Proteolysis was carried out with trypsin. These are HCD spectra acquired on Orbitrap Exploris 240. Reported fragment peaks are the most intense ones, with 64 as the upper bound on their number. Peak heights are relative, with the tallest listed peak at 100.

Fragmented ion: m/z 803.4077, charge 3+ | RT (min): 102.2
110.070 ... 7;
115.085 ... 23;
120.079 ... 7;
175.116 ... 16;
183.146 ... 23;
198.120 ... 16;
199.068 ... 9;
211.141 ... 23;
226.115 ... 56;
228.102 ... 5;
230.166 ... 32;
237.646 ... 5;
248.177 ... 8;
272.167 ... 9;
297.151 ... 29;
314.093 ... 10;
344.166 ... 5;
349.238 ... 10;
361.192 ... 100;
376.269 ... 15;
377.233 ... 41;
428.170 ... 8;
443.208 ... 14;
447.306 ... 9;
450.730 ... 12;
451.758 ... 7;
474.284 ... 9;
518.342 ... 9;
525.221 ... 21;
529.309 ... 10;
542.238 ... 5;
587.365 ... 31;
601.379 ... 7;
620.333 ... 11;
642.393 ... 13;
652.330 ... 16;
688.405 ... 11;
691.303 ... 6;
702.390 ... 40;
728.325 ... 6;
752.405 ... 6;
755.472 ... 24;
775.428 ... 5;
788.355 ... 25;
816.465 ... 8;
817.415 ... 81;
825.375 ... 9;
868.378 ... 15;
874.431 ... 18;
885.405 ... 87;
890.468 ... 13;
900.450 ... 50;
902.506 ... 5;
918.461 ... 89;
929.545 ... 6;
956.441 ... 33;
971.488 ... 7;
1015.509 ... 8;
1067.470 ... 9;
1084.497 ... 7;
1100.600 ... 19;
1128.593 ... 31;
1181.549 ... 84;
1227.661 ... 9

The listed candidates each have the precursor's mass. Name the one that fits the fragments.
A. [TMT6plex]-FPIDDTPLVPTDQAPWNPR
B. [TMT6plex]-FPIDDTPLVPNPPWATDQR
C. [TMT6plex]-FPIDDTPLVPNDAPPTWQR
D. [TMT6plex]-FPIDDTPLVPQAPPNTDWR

Best fit: D

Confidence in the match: confident, 99%
Assigned peaks:
- immonium F, 120.079
- y1+, 175.116
- internal-PI-CO, 183.146
- internal-PQ-CO, 198.120
- internal-PI, 211.141
- internal-PQ, 226.115
- whole tag, 230.166
- internal-PQA, 297.151
- y2-NH3+, 344.166
- a1+, 349.238
- y2+, 361.192
- b1+, 377.233
- internal-PNTD, 428.170
- y7++, 443.208
- b2+, 474.284
- internal-PPNTD, 525.221
- internal-PIDDT, 542.238
- b3+, 587.365
- y5+, 691.303
- b4+, 702.390
- y6+, 788.355
- b5+, 817.415
- y7-NH3+, 868.378
- y7+, 885.405
- a6+, 890.468
- b6-H2O+, 900.450
- b6+, 918.461
- y8+, 956.441
- b7+, 1015.509
- y9-NH3+, 1067.470
- y9+, 1084.497
- a8+, 1100.600
- b8+, 1128.593
- y10+, 1181.549
- b9+, 1227.661